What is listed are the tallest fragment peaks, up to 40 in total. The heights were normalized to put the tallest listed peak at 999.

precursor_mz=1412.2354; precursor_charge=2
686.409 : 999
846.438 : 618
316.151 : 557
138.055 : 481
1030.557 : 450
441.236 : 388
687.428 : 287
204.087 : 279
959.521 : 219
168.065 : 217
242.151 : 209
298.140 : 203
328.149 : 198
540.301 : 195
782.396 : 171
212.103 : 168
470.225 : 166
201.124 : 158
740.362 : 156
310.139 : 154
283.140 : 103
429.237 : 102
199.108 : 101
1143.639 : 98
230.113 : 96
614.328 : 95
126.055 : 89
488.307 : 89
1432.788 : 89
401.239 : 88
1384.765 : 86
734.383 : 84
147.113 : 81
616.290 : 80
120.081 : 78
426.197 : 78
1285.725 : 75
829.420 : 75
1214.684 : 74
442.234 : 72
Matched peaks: 120.081 is F immonium, 147.113 is y1, 199.108 is int PT, 201.124 is b2, 212.103 is int QT-H2O, 230.113 is int QT, 242.151 is int LQ, 298.140 is b3-H2O, 310.139 is int PTE-H2O, 316.151 is b3, 328.149 is int PTE, 401.239 is a4, 429.237 is b4, 441.236 is int PTEL, 488.307 is y4, 540.301 is int PTELV, 686.409 is y6, 782.396 is b8-H2O, 829.420 is y7-NH3, 846.438 is y7, 959.521 is y8, 1030.557 is y9, 1143.639 is y10, 1214.684 is y11, 1285.725 is y12, 1432.788 is y13
Candidate: LSDLQTAAAGSFASAFAALALC[+57.0215]PTELVK (prob. 90%)
Formula: C126H203N31O40S; Explained intensity: 72%; Backbone bonds with an ion: 13 of 27; Source protein: Mitochondrial ornithine transporter 2 (SLC25A2, Q9BXI2); Position in protein: 104-131

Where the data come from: Source organism: Homo sapiens. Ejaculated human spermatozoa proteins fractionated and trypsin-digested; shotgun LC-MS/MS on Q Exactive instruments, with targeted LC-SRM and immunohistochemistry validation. Experimental condition: material: ejaculated spermatozoa. Cleaved with trypsin. Fragmentation type: HCD.